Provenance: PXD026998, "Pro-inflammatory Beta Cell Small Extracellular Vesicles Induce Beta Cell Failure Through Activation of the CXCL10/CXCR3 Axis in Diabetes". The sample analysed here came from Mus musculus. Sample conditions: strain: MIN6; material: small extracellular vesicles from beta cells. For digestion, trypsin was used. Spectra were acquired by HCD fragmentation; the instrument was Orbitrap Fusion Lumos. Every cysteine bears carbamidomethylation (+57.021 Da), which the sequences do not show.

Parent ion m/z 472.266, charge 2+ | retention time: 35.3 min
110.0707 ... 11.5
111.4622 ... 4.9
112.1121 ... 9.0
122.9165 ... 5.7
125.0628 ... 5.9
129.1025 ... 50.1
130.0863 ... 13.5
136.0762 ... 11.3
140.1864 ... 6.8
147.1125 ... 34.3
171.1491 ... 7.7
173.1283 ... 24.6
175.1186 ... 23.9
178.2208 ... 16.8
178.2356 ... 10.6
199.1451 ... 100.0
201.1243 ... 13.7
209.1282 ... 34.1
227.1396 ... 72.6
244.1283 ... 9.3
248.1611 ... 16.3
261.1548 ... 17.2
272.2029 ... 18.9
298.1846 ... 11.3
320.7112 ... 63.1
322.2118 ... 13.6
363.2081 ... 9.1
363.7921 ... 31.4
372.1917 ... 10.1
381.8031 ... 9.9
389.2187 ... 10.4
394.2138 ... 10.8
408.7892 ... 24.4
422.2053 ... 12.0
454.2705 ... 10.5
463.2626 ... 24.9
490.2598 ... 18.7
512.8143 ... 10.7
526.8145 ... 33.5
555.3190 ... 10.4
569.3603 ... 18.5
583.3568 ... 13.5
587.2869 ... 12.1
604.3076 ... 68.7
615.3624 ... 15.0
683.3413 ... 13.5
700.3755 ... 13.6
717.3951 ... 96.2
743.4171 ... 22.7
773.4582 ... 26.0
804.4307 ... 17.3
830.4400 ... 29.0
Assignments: {"147.1125": "y1 +K", "261.1548": "y2 +N", "389.2187": "y3 +Q", "490.2598": "y4 +T", "604.3076": "y5 +N", "717.3951": "y6 +I", "804.4307": "y7 +S", "227.1396": "b2 +(+26.02)-LS", "454.2705": "b4 +IN", "555.3190": "b5 +T", "129.1025": "y1-H2O", "130.0863": "y1-NH3", "244.1283": "y2-NH3", "372.1917": "y3-NH3", "587.2869": "y5-NH3", "700.3755": "y6-NH3", "209.1282": "b2-H2O", "322.2118": "b3-H2O", "112.1121": "a1", "199.1451": "a2", "463.2626": "precursor-H2O++", "173.1283": "internal SI-CO", "201.1243": "internal SI"}
Proposed sequence: (+26.02)-LSINTQNK
Chance of being right: 85%
PTMs: an acetaldehyde adduct on the N-terminus; Calculated monoisotopic mass: 942.5134 Da; Share of listed intensity explained: 58%; Backbone bonds with an ion: 7 of 7; Organism: Bos taurus; Observed mass: 942.517 Da; Residues the ladder does not order: none